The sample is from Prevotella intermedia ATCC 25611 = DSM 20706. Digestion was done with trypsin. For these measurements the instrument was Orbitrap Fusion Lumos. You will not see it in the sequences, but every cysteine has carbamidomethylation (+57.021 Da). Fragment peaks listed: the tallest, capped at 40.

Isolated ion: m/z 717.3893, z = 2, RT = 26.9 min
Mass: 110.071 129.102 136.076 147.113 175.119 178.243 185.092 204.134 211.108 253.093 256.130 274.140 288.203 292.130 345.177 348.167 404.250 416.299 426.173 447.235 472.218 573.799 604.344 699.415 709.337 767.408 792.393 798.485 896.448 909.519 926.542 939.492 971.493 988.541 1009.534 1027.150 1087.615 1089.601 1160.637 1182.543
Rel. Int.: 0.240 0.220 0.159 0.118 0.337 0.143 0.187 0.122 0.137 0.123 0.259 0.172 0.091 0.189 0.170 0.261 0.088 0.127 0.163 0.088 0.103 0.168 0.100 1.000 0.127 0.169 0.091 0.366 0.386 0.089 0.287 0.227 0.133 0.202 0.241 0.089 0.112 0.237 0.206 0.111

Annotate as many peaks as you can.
[(175.119, "y1"), (416.299, "y3"), (699.415, "y6"), (798.485, "y7"), (926.542, "y8"), (1089.601, "y9"), (1160.637, "y10"), (274.140, "b3"), (345.177, "b4"), (909.519, "y8-NH3"), (185.092, "b2-H2O"), (256.130, "b3-H2O"), (292.130, "internal YQ"), (136.076, "imm. Y")]

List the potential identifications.
TTAAYQVPADIKR, almost certain, 99%